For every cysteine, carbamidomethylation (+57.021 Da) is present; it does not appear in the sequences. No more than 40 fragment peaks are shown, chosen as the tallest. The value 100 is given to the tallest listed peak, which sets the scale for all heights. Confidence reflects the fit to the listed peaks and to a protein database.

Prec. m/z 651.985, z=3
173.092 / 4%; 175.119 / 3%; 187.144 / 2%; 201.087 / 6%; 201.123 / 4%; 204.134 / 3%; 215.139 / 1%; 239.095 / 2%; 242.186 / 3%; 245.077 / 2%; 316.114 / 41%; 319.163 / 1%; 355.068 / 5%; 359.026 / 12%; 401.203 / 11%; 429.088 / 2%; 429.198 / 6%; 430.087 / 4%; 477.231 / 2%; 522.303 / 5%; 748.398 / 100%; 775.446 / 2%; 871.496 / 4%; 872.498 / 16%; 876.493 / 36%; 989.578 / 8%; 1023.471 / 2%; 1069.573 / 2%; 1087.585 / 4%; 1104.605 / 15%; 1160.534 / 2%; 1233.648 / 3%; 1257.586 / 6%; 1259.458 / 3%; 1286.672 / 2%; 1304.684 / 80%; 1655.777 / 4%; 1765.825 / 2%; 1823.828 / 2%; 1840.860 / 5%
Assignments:
204.134  y2 +GK
319.163  y3 +D
477.231  y5 +SA
1023.471  y9
1160.534  y10 +H
1257.586  y11 +P
1655.777  y15
1840.860  y17 +GQ
1765.825  y16-18
1823.828  y17-17
Sequence: IGQGLNNPHNLW[+3.9949]ESADGK
Est. probability: 35%
Other possibilities: none close

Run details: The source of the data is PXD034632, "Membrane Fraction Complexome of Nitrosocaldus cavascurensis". Taxonomy: Candidatus Nitrosocaldus cavascurensis. Conditions of this sample: material: cell membrane fraction; medium: freshwater medium with 1 mM ammonium chloride and 1 mM pyruvate; setting: bioreactor batch culture at 68 °C, pH 7.0; extract: n-dodecyl-beta-D-maltoside solubilized membrane proteins, blue-native PAGE gel bands. Protease for the digest: trypsin. The instrument in this experiment was Q Exactive HF. Where isotope peaks gave a fragment's charge, it was converted to its singly charged m/z.